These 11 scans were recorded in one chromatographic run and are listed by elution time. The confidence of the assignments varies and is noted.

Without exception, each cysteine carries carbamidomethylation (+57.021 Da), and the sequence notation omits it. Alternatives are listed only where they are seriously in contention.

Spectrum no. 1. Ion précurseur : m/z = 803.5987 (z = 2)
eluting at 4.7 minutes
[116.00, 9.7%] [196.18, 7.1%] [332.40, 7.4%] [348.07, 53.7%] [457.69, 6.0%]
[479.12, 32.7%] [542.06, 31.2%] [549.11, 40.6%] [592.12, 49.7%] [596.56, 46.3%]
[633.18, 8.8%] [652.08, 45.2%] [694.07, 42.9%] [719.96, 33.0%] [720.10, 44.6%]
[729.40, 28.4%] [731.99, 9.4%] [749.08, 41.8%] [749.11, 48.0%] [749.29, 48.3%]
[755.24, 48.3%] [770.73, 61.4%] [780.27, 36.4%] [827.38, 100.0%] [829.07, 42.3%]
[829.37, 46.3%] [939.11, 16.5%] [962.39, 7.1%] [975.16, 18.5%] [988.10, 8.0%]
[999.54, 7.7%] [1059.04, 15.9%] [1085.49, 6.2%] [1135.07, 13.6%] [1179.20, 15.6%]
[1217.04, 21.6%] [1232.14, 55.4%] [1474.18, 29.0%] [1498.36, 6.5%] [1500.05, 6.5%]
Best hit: unassigned

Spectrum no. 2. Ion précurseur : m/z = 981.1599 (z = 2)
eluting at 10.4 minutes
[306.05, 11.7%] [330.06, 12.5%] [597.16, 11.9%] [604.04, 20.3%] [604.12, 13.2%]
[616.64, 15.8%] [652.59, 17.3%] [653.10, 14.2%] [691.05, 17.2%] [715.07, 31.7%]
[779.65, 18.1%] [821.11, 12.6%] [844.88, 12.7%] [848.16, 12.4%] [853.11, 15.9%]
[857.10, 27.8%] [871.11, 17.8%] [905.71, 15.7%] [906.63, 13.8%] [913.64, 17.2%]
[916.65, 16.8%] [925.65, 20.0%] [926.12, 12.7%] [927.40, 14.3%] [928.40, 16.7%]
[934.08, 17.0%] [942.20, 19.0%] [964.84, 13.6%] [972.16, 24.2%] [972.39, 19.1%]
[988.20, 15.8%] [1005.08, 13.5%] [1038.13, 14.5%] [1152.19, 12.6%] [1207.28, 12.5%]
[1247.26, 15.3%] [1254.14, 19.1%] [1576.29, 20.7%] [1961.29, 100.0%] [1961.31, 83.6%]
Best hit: no reliable match

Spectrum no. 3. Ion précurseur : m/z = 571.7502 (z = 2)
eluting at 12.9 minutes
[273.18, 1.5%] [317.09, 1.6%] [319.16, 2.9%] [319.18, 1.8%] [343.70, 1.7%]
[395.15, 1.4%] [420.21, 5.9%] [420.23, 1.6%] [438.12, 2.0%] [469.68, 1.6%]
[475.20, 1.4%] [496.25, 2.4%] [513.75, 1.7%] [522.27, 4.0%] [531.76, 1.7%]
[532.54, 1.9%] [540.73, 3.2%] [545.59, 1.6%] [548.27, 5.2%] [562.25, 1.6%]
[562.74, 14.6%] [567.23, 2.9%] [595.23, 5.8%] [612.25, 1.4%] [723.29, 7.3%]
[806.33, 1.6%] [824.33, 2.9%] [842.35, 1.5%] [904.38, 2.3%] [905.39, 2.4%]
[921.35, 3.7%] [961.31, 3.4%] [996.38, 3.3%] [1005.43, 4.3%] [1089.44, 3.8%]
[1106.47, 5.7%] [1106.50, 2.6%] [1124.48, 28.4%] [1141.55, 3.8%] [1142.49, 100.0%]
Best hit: none found

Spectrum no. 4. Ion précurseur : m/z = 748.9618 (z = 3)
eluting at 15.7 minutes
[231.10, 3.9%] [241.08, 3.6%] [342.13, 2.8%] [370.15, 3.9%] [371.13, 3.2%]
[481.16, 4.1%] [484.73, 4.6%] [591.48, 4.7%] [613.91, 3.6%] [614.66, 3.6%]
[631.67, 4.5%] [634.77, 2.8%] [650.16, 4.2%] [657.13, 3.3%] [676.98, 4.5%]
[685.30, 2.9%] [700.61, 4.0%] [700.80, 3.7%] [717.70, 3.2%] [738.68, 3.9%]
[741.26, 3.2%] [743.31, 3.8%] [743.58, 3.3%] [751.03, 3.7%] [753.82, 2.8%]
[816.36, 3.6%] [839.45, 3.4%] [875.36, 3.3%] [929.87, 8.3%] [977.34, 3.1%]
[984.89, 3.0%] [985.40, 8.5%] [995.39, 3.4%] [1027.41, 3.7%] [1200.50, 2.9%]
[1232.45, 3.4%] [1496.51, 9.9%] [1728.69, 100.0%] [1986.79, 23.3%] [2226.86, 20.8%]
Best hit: EEEEPM(+15.99)DTSSVTHTEHY(+79.97)K (prob. 0.75) or EEEEPM(+15.99)DTSSVTHT(+79.97)EHYK (prob. 0.05) or EEEEPM(+15.99)DTSSVT(+79.97)HTEHYK (prob. 0.05) or none of these (prob. 0.15)
Localization is not certain.
Matched peaks for the leading candidate: y7 = 995.39, y10++ = 634.77, y11++ = 685.30, y14 = 1728.69, y16 = 1986.79, b8 = 977.34, y5-H2O++ = 370.15, y16-H2O++ = 984.89, b2-H2O = 241.08, b11-H2O = 1232.45

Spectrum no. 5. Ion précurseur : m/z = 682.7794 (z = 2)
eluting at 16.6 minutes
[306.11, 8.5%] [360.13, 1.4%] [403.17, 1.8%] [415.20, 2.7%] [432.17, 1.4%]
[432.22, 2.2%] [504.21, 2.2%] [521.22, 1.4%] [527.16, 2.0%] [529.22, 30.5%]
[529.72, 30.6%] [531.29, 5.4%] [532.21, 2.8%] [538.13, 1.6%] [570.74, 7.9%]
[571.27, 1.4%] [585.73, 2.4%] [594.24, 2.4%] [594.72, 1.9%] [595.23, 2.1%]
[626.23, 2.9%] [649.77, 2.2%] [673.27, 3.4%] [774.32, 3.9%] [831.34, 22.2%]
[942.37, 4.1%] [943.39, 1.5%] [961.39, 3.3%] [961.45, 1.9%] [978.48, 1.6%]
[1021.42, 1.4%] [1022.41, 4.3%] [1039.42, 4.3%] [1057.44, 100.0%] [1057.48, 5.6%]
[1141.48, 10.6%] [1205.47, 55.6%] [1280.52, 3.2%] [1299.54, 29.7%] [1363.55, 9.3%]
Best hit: not identified

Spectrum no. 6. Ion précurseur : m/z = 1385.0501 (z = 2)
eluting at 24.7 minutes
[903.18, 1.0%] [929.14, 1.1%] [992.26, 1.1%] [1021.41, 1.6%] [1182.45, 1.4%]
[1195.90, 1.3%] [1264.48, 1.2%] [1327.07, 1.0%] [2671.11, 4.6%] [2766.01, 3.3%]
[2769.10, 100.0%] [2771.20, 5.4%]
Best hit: no confident match

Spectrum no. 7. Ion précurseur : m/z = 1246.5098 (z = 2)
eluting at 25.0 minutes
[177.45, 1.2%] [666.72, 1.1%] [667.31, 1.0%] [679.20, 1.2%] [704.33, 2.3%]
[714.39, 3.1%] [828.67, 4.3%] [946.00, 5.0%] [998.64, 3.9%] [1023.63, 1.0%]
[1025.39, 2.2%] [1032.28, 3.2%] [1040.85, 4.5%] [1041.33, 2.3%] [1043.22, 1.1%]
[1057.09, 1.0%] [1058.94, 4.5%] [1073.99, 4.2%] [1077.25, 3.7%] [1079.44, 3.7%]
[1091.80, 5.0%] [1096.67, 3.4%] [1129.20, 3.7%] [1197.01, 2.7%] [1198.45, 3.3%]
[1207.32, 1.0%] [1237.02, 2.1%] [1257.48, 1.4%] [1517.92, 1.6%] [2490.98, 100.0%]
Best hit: unassigned

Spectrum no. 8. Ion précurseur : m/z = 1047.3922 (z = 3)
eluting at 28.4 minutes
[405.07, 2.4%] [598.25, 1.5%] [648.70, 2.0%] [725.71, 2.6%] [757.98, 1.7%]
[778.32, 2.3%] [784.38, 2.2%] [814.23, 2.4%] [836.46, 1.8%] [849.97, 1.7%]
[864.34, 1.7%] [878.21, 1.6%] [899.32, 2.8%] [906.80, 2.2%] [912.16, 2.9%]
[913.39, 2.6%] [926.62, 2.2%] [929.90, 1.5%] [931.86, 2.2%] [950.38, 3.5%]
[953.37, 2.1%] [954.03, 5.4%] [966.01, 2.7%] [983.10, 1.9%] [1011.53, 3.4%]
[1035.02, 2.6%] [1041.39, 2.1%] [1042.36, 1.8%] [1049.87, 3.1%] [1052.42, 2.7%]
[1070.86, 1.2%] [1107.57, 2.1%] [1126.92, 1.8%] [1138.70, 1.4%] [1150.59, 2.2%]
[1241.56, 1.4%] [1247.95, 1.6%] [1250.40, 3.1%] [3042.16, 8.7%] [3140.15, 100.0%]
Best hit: no peptide assigned

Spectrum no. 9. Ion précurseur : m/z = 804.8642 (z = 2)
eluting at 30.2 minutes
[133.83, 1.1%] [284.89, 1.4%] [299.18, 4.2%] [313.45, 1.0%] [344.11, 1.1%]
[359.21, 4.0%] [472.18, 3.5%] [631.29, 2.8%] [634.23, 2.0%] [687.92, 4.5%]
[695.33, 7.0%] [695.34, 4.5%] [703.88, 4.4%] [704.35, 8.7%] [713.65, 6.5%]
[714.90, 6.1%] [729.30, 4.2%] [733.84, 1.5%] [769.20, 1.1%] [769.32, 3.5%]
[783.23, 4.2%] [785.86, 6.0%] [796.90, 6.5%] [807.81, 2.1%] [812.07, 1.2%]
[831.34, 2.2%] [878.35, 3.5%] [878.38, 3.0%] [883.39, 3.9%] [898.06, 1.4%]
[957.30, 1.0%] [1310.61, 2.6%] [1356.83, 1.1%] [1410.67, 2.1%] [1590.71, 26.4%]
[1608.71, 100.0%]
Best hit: LCLSDSSDSPTSPSR (prob. 0.40) or none of these (prob. 0.60)
Matched peaks: y3 = 359.21, b8 = 878.35, precursor = 1608.71

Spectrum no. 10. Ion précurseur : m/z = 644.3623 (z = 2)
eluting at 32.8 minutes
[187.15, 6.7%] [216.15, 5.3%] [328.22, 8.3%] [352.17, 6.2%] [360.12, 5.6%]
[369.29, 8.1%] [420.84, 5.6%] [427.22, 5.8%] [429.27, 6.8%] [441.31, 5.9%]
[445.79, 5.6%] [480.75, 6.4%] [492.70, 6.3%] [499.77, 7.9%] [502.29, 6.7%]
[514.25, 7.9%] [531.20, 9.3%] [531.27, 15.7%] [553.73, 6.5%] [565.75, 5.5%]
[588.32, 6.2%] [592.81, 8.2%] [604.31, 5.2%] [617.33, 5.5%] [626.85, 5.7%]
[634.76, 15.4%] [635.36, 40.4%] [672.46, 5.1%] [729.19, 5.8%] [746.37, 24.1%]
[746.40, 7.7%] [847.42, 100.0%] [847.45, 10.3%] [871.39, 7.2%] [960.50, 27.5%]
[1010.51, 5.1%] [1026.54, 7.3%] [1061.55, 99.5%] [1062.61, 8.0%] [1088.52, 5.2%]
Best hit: LLTTLQSAQGQK (prob. 0.30) or none of these (prob. 0.70)
Matched peaks: y7 = 746.37, y9 = 960.50, y9++ = 480.75, y10 = 1061.55, y10++ = 531.27, b3 = 328.22, b4 = 429.27, y5-NH3 = 514.25, precursor-H2O++ = 635.36

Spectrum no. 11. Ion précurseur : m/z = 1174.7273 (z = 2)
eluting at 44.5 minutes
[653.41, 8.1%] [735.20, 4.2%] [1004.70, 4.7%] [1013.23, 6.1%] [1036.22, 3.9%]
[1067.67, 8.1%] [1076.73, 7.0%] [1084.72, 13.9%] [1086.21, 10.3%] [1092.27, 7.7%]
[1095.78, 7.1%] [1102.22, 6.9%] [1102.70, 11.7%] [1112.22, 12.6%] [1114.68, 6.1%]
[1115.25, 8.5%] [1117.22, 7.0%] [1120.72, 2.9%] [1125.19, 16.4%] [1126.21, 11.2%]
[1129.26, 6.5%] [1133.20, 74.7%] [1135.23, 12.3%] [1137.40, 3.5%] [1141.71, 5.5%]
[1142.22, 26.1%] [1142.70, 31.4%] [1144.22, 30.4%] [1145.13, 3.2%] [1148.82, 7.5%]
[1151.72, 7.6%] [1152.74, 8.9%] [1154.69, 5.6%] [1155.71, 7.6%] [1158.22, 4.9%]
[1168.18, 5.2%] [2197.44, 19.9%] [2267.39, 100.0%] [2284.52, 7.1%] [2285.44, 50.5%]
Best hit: unassigned

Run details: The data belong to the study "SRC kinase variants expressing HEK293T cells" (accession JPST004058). The sample originates from Homo sapiens. Recorded for this sample: strain: HEK293T; material: cell lysate; extract: TiO2 phosphopeptide enrichment. Protein digestion was performed with trypsin.